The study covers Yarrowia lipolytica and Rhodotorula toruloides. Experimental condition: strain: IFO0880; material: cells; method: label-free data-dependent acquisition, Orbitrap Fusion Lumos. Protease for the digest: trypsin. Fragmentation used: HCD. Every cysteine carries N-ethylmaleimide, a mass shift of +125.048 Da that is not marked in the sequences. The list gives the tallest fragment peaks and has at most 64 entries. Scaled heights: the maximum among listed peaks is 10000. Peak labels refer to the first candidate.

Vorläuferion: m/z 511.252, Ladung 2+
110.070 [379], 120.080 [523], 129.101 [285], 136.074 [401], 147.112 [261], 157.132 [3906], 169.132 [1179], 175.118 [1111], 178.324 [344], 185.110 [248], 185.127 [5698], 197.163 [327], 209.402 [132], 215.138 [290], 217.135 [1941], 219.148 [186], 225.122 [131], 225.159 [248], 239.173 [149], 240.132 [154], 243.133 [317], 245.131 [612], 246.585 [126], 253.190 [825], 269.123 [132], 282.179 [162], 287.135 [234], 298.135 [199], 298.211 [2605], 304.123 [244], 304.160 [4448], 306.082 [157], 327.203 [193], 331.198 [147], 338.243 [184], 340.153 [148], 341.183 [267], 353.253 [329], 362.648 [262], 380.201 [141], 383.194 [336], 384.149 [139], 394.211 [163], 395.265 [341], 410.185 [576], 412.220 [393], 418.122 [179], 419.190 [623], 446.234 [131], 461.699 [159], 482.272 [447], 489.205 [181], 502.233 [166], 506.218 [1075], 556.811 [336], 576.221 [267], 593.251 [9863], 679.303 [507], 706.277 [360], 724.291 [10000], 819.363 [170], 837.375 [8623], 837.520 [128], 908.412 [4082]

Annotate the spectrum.
y6 724.291
y5 593.251
y7 837.375
b2 185.127
y2 304.160
y8 908.412
a2 157.132
b3 298.211
int. LM-CO 217.135
y1 175.118
y4 506.218
y3 419.190
int. LM 245.131
y7-H2O^2+ 410.185
y6-H2O 706.277
y5-NH3 576.221
y6^2+ 362.648
y2-NH3 287.135
y7-H2O 819.363

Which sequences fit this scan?
LALMSSDER
Probability correct: 99%

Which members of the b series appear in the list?
b2 and b3.

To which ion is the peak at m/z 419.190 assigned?
Ion: y3. m/z: 419.190. Corresponds to the last 3 residues (DER), charge 1+.